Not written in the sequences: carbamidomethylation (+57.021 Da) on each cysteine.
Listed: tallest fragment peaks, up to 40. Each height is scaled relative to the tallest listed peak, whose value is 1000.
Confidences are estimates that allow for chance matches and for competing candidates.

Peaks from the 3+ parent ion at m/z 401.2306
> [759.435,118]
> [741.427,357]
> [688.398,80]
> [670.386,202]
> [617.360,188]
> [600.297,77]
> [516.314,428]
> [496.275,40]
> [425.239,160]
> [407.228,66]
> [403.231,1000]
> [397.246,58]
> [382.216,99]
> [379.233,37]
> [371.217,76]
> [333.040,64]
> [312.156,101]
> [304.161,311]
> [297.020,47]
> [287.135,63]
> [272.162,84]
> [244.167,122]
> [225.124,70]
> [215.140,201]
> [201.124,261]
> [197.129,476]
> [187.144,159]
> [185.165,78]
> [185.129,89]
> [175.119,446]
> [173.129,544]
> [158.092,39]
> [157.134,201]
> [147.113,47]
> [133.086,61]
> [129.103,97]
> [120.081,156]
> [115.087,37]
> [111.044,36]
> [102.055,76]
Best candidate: ELSLAATLVER (confidence 99%)
Elemental formula: C52H92N14O18
Theoretical neutral mass: 1200.6714 Da
Precursor mass error: -1.2 ppm
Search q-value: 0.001
Residues whose order the peaks leave open: E1-L4
Peak labels:
mz,ion
175.12,y1
304.16,y2
403.23,y3
516.31,y4
617.36,y5
688.40,y6
759.44,y7
158.09,y1-17
287.14,y2-17
670.39,y6-18
741.43,y7-18
371.22,y7-18^2
225.12,b2-18
312.16,b3-18
425.24,b4-18
496.28,b5-18
102.06,a1
215.14,a2
157.13,int LA-28
173.13,int LS-28
185.13,int LA
201.12,int LS
272.16,int SLA

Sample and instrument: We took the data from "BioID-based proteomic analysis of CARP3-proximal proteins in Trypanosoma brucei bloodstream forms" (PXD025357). Sample organism: Trypanosoma brucei. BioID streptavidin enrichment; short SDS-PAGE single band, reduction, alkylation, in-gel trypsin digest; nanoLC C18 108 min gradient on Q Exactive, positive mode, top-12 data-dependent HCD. Experimental condition: material: cells; time: bloodstream form. Peptides were produced with trypsin as the protease. Measurements were performed with Q Exactive as the instrument. Fragment peaks have been charge-reduced to 1+ wherever their charge could be determined.